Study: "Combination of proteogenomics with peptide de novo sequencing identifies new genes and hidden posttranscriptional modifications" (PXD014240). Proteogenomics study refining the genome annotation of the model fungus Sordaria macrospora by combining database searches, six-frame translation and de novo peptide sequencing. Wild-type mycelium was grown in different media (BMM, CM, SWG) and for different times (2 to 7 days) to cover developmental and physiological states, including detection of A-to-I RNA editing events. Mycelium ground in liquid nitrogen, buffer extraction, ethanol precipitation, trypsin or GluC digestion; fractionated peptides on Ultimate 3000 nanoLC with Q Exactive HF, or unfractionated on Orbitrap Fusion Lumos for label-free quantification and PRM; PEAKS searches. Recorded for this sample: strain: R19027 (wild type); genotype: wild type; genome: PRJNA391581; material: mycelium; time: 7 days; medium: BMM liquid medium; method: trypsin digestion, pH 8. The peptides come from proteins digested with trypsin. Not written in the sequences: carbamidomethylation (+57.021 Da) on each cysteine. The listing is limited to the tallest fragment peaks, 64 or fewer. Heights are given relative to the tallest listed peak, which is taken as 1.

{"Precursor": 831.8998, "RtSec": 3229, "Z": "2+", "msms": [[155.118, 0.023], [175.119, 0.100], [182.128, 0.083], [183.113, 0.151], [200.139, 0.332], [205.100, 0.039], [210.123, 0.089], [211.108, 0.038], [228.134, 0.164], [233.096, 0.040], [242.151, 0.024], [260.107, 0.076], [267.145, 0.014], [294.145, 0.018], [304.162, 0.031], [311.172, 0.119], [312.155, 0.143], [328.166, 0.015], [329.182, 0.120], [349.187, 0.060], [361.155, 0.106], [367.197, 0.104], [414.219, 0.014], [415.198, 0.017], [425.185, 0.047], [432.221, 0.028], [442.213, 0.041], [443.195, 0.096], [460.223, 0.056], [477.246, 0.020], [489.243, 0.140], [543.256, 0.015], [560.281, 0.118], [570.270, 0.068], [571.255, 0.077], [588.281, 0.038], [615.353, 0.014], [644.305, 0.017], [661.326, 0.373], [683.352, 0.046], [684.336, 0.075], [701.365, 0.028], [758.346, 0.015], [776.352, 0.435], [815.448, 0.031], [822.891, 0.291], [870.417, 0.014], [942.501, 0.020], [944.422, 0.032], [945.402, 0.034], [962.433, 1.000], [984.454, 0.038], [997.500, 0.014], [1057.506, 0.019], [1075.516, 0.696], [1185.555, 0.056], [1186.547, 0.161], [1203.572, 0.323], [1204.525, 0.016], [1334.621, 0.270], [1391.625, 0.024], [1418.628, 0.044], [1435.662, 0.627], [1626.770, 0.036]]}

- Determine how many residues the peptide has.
  Peptide length = 14 residues.

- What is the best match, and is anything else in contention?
  QVTMQLWDTAGQER (near certain)

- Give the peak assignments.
  175.119 -> y1; 200.139 -> a2; 205.100 -> int(TM-CO); 210.123 -> b2-H2O; 211.108 -> b2-NH3; 228.134 -> b2; 233.096 -> int(TM); 242.151 -> int(QL); 260.107 -> int(MQ); 304.162 -> y2; 311.172 -> b3-H2O; 312.155 -> b3-NH3; 329.182 -> b3; 361.155 -> int(TMQ); 415.198 -> y3-NH3; 432.221 -> y3; 442.213 -> b4-H2O; 443.195 -> b4-NH3; 460.223 -> b4; 489.243 -> y4; 543.256 -> y5-NH3; 560.281 -> y5; 570.270 -> b5-H2O; 571.255 -> b5-NH3; 588.281 -> b5; 644.305 -> y6-NH3; 661.326 -> y6; 683.352 -> b6-H2O; 684.336 -> b6-NH3; 701.365 -> b6; 758.346 -> y7-H2O; 776.352 -> y7; 822.891 -> parent-H2O++; 870.417 -> b7-NH3; 944.422 -> y8-H2O; 945.402 -> y8-NH3; 962.433 -> y8; 984.454 -> b8-H2O; 1057.506 -> y9-H2O; 1075.516 -> y9; 1185.555 -> y10-H2O; 1186.547 -> y10-NH3; 1203.572 -> y10; 1334.621 -> y11; 1418.628 -> y12-NH3; 1435.662 -> y12

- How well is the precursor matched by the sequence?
  That is an error of +1.1 ppm, since the calculated m/z is 831.8989.

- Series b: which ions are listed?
  b2, b3, b4, b5 and b6.